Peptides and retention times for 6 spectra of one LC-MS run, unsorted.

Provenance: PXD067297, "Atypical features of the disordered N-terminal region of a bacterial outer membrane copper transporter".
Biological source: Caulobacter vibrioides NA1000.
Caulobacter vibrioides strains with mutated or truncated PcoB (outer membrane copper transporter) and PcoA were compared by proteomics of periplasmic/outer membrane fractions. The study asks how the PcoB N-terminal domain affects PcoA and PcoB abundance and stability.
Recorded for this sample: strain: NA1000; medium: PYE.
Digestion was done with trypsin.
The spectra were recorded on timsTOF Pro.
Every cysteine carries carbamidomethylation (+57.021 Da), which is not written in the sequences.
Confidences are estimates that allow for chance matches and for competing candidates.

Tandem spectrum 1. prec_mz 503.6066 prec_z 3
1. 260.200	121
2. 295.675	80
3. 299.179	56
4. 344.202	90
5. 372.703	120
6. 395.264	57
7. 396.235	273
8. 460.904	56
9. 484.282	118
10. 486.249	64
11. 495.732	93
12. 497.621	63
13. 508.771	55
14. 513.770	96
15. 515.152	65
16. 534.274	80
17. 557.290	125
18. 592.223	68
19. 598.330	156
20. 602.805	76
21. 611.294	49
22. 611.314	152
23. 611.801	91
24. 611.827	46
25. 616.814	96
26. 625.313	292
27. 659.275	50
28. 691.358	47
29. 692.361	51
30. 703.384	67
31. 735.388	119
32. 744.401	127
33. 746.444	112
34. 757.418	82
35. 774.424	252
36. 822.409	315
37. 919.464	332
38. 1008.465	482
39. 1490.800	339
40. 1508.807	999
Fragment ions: 260.200 (y2), 295.675 (b6²⁺), 299.179 (b3), 344.202 (b7²⁺), 396.235 (b4), 484.282 (y4), 508.771 (y9²⁺), 557.290 (y10²⁺), 598.330 (y5), 625.313 (b12²⁺), 735.388 (y6), 774.424 (b8), 822.409 (y7), 919.464 (y8), 1508.807 (prec)
Ranked matches:
#1 AARPPPPSHNSHLK	high
Eluted at 8.4 min

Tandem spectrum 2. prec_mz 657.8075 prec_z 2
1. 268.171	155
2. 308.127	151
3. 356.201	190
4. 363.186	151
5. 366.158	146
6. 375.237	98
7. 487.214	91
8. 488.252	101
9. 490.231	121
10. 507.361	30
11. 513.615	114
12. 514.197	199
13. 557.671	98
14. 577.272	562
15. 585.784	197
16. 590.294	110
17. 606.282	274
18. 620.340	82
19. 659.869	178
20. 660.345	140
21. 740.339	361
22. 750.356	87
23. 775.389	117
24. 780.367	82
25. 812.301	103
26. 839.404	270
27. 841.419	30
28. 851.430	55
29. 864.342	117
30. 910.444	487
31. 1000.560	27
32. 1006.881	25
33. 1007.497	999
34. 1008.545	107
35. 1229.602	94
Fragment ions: 308.127 (b3), 363.186 (y3), 577.272 (y5), 585.784 (y10²⁺), 740.339 (y6), 839.404 (y7), 910.444 (y8), 1007.497 (y9)
Ranked matches:
#1 SGYPAVYDVMGR	high
Eluted at 33.9 min

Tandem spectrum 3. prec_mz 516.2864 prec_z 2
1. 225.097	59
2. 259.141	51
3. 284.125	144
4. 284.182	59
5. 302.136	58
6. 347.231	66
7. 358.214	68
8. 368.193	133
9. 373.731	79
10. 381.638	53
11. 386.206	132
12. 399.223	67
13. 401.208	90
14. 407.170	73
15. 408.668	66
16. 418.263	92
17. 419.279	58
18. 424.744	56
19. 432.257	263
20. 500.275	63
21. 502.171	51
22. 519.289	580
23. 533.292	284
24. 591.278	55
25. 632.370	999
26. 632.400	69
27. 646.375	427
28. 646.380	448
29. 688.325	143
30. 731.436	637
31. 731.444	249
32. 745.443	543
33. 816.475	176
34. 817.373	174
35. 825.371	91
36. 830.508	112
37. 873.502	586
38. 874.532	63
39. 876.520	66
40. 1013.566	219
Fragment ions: 347.231 (y3), 368.193 (b5-H2O), 386.206 (b5), 399.223 (int(AVIN(+0.98))), 418.263 (y4), 533.292 (y5), 646.375 (y6), 745.443 (y7), 816.475 (y8), 873.502 (y9)
Ranked matches:
#1 GTGAVIN(+0.98)AVTK	high
Eluted at 23.1 min

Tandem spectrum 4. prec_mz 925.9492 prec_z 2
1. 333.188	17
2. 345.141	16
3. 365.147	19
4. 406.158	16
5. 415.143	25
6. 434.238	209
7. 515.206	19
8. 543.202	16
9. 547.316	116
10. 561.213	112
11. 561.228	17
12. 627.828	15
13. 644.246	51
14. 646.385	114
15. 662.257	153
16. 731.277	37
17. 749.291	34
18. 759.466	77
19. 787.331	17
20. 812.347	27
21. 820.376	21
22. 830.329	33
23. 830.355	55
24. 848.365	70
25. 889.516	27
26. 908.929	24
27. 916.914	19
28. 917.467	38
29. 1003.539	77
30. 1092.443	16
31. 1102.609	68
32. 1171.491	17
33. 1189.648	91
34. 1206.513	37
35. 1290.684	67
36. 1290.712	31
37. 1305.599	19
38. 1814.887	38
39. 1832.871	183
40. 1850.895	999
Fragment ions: 333.188 (y3), 345.141 (int(TDQ)), 415.143 (b4-H2O), 434.238 (y4), 543.202 (b5-H2O), 547.316 (y5), 561.213 (b5), 644.246 (b6-H2O), 646.385 (y6), 662.257 (b6), 731.277 (b7-H2O), 749.291 (b7), 759.466 (y7), 830.355 (b8-H2O), 848.365 (b8), 1003.539 (y9), 1092.443 (b10), 1102.609 (y10), 1189.648 (y11), 1290.684 (y12), 1850.895 (prec)
Ranked matches:
#1 TDTDQTSVDELVITGTR	high
Eluted at 34.3 min

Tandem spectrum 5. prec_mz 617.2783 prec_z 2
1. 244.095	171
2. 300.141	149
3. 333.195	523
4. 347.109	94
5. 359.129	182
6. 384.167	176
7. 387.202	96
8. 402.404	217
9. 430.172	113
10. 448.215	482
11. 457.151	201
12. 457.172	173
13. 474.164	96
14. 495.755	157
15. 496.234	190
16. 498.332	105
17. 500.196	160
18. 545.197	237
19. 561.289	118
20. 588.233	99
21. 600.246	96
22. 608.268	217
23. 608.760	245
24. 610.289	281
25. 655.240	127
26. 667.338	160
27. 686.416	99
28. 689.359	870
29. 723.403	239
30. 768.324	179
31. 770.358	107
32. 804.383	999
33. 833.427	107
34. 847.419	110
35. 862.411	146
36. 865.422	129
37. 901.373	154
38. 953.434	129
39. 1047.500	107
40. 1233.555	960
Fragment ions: 244.095 (b3), 430.172 (b4), 448.215 (y4), 474.164 (int(N(+0.98)GWD)), 545.197 (b5), 561.289 (y5), 608.268 (prec-H2O²⁺), 608.760 (prec-NH3²⁺), 655.240 (b7-H2O), 689.359 (y7), 768.324 (b8-H2O), 804.383 (y8), 901.373 (b9), 1047.500 (y10), 1233.555 (prec)
Ranked matches:
#1 AN(+0.98)GWDAGLDTGR	high
Eluted at 26.5 min

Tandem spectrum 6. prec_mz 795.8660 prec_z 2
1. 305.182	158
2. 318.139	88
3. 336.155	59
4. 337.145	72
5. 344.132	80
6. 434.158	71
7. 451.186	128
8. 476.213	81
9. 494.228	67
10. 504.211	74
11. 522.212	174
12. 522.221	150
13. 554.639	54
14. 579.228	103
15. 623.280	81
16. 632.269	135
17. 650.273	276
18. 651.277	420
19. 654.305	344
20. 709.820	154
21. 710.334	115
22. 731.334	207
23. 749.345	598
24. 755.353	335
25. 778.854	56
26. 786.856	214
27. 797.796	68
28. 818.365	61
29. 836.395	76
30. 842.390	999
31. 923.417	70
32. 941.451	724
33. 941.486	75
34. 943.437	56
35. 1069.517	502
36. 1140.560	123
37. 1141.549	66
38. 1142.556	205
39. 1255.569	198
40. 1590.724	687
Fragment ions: 305.182 (y3), 318.139 (b3-H2O), 336.155 (b3), 451.186 (b4), 504.211 (b5-H2O), 522.221 (b5), 632.269 (b6-H2O), 650.273 (b6), 654.305 (y6), 709.820 (y13²⁺), 731.334 (b7-H2O), 749.345 (b7), 755.353 (y7), 786.856 (prec-H2O²⁺), 818.365 (b8-H2O), 836.395 (b8), 842.390 (y8), 941.451 (y9), 1069.517 (y10), 1140.560 (y11), 1255.569 (y12), 1590.724 (prec)
Ranked matches:
#1 ATYDAQVSTGYETGK	high
Eluted at 18.9 min